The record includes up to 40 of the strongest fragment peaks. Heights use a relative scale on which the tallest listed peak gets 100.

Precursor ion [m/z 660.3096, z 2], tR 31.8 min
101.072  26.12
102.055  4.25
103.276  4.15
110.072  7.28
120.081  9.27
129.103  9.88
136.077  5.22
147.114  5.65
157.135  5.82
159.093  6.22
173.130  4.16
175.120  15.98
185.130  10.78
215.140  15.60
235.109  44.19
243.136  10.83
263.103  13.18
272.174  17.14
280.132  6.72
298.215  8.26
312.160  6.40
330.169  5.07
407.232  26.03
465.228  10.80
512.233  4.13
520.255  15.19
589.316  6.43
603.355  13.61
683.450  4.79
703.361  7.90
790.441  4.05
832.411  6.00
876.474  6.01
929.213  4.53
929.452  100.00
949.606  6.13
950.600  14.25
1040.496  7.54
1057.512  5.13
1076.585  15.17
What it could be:
1) DFQPENWLDR (99%)
Error: +7.9 ppm; Share of listed intensity explained: 56%; Bond coverage: 6 of 9; Protein's organism: Acididesulfobacillus acetoxydans; Order not shown by the fragments: D1-F2, W7-D9
Interpreted peaks: Imm-Q (101.072) | Imm-E (102.055) | Imm-F (120.081) | Imm-W (159.093) | y(1) (175.120) | a(2) (235.109) | b(2) (263.103) | y(7)++ (465.228) | y(8)-H2O++ (520.255) | y(4) (589.316) | y(5) (703.361) | y(6) (832.411) | y(7) (929.452) | y(8)-NH3 (1040.496) | y(8) (1057.512)
Probable second peptide in the scan: LESLSWPVPYK (2+, m/z 659.86): y(1) (147.114) | b(2) (243.136) | b(3) (330.169) | y(3) (407.232) | y(5) (603.355) | y(9) (1076.585)

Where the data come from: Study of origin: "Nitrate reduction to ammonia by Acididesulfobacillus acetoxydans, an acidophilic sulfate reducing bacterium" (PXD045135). The sample was prepared from Acididesulfobacillus acetoxydans. Sample conditions: strain: DSM 29876; material: cells; medium: anoxic basal medium with glycerol and yeast extract; time: mid-exponential phase; treatment: nitrate as electron acceptor (20 mM nitrate). Protease used: trypsin. Acquired on Orbitrap Exploris 480 with HCD.